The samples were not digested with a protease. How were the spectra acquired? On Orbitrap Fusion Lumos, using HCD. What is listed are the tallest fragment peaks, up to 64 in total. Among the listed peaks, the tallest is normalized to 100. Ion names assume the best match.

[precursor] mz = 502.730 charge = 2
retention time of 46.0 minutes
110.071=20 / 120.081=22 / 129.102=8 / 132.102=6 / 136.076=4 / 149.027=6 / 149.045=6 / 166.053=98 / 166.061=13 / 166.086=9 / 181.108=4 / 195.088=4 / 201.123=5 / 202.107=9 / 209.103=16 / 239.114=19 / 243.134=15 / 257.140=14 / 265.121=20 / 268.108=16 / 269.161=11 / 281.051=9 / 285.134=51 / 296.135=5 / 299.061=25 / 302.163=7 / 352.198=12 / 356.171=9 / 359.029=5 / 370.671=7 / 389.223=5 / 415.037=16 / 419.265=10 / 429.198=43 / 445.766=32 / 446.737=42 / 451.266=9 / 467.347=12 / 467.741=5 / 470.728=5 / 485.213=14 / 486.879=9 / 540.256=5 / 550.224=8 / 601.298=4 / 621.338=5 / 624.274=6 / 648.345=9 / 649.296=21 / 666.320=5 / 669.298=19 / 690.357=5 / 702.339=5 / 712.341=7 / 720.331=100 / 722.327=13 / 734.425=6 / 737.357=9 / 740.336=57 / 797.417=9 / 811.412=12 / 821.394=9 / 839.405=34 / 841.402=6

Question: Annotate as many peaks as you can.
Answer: {"y1": 166.053, "y2": 265.121, "b2": 239.114, "b3": 296.135, "b5": 540.256, "b6": 669.298, "b7": 740.336, "b7++": 370.671, "b8": 839.405, "y2-CH4SO": 201.123, "b7-H2O": 722.327, "b8-H2O": 821.394, "a7": 712.341, "a8": 811.412, "p-CH4SO++": 470.728, "immonium H": 110.071, "immonium F": 120.081}

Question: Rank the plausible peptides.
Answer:
1. THGPFEAVM[Oxidation] (confidence 0.99)

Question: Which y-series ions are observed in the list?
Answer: y1 and y2.

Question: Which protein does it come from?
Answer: E3 ubiquitin-protein ligase RNF213 (RNF213, Q63HN8), residues 3967 to 3975.

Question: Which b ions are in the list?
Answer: b2, b3, b5, b6, b7 and b8.